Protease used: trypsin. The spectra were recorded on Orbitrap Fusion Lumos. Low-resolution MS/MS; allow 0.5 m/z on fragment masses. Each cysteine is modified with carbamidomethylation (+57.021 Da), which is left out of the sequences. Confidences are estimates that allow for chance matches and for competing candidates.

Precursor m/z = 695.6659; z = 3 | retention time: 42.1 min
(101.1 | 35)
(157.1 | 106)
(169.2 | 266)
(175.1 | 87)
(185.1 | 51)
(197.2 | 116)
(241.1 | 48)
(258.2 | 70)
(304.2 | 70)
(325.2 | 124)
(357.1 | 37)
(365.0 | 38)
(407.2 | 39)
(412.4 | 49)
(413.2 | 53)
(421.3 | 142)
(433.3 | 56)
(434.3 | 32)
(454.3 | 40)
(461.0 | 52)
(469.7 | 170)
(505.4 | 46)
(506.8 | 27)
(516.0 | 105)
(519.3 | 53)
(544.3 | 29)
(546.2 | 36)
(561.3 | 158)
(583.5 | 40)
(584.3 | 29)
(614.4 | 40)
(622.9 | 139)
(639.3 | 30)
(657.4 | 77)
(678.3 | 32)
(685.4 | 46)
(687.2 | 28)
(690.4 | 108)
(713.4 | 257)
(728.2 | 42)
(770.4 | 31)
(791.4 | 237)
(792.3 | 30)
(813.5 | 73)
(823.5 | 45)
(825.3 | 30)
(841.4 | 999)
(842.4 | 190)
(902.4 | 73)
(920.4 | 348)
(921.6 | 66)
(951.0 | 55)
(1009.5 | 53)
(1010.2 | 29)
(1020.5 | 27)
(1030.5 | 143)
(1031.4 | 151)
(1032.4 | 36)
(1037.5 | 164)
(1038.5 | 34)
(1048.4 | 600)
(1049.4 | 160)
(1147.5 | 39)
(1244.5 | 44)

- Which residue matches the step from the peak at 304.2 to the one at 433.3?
  The gap amounts to 129.1; the matching residue is glutamate (E) at residue mass 129.0.

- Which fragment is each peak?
  y(1) +R = 175.1, y(2) +E = 304.2, y(3) +E = 433.3, y(4) +Q = 561.3, y(5) +E = 690.4, y(6) +T = 791.4, y(7) +E = 920.4, y(8) +Q = 1048.4, y(9) +V = 1147.5, y(10) +P = 1244.5, y(10)^2 = 622.9, y(15)^2 = 951.0, b(2) +AL = 185.1, b(6) = 713.4, b(7) +Q = 841.4, b(7)^2 = 421.3, b(8)^2 +P = 469.7, b(9) +V = 1037.5, b(9)^2 = 519.3, b(10)^2 +Q = 583.5, y(7)-H2O = 902.4, y(8)-H2O = 1030.5, y(8)-NH3 = 1031.4, y(8)-H2O^2 = 516.0, a(6) = 685.4, a(7) = 813.5, a(2) or y(1)-H2O = 157.1, y(6) isotope = 792.3, b(7) isotope = 842.4, y(8)-NH3 isotope = 1032.4, b(9) isotope = 1038.5, y(8) isotope = 1049.4

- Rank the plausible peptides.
  ALNREEQPVQETEQEER
ID confidence: 99%

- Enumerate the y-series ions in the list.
  y1, y2, y3, y4, y5, y6, y7, y8, y9, y10 and y15.

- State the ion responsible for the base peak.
  Ion: b(7). m/z: 841.4. Corresponds to the first 7 residues (ALNREEQ), charge 1+.

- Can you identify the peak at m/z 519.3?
  The identity of the m/z 519.3 peak is b(9)^2: the first 9 residues (ALNREEQPV), charge 2+.

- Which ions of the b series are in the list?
  b2, b6, b7, b8, b9 and b10.